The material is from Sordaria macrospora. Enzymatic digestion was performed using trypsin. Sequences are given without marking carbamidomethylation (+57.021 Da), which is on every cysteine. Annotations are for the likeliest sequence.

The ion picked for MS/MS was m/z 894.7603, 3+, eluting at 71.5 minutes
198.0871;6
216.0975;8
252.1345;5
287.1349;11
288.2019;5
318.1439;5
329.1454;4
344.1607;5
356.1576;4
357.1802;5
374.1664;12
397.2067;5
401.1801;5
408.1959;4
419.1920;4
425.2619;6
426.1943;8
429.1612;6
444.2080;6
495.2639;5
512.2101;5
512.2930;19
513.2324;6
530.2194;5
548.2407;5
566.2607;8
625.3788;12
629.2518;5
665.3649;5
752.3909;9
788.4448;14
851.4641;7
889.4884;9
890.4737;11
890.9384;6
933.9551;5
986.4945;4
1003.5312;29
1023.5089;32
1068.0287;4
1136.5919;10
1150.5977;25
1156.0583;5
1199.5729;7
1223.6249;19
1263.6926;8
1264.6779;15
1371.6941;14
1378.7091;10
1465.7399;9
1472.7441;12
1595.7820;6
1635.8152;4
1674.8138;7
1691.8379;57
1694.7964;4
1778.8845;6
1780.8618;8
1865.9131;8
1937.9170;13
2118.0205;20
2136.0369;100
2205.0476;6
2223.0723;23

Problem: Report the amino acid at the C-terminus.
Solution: It is arginine (R).

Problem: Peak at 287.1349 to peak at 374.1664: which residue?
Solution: The step is 87.0315; serine (S) has residue mass 87.0320 and matches it.

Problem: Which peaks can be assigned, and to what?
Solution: 288.2019 -> y2, 425.2619 -> y3, 512.2930 -> y4, 625.3788 -> y5, 788.4448 -> y6, 889.4884 -> y7, 1003.5312 -> y8, 1150.5977 -> y9, 1263.6926 -> y10, 1378.7091 -> y11, 1465.7399 -> y12, 1691.8379 -> y14, 1778.8845 -> y15, 1865.9131 -> y16, 1068.0287 -> y19 2+, 287.1349 -> b3, 374.1664 -> b4, 495.2639 -> y4-NH3, 986.4945 -> y8-NH3, 1674.8138 -> y14-NH3, 2118.0205 -> y19-NH3, 2205.0476 -> y20-NH3, 356.1576 -> b4-H2O, 530.2194 -> b6-H2O, 198.0871 -> internal QS-H2O, 216.0975 -> internal QS, 429.1612 -> internal PESD, 444.2080 -> internal PTASS

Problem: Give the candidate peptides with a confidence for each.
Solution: SAQSSSPTASSPESDLFNTYLSHLR
Match confidence: 98%
Probably co-isolated: GPYTFSIGDVSGLGQYK [z=2] - 318.1439 -> b3, 419.1920 -> b4, 566.2607 -> b5, 665.3649 -> y6, 752.3909 -> y7, 851.4641 -> y8, 1023.5089 -> y10, 1136.5919 -> y11, 1223.6249 -> y12